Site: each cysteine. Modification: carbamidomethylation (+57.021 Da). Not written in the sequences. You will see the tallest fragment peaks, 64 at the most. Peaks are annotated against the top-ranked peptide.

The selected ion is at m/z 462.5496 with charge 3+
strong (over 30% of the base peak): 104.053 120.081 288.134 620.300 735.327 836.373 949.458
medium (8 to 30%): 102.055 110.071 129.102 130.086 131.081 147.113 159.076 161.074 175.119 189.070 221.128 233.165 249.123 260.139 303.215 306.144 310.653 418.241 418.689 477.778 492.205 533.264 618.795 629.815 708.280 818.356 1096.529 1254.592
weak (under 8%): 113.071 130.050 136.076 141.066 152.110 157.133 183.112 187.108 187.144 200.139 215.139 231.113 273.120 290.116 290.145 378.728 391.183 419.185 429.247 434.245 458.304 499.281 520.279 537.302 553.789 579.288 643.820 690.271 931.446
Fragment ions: 836.37 -> y7 | 120.08 -> immonium F | 104.05 -> immonium M | 288.13 -> internal-GTF-18 | 735.33 -> y6 | 949.46 -> y8 | 620.30 -> y5 | 418.24 -> y3 | 221.13 -> internal-TF-28 | 129.10 -> y1-18 | 159.08 -> internal-GT | 1096.53 -> y9 | 310.65 -> y5^2+ | 303.22 -> y2 | 418.69 -> y7^2+ | 1254.59 -> y11 | 189.07 -> b2 | 249.12 -> internal-TF | 533.26 -> y4 | 147.11 -> y1 | 618.80 -> y11-18^2+ | 131.08 -> internal-GT-28 | 306.14 -> internal-GTF | 161.07 -> a2 | 130.09 -> y1-17 | 818.36 -> y7-18 | 290.12 -> b3 | 231.11 -> internal-TF-18 | 215.14 -> internal-IT | 152.11 -> y2^2+ | 187.14 -> internal-IT-28 | 931.45 -> y8-18 | 141.07 -> internal-GT-18
Potential peptides:
- MGTFITDSDDRK	99%
PTMs: none; Formula: C57H92N16O22S; Precursor error: -1.7 ppm; Share of listed intensity explained: 79%; Precursor neutral mass: 1384.627 Da; Peptide ends: one end was not made by the enzyme; Order taken from the database: none

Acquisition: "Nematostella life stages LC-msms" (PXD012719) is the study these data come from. The sample material stems from Nematostella vectensis. Digested with trypsin. Analysis was carried out on Q Exactive. Note that fragments of known charge are reported as if singly charged.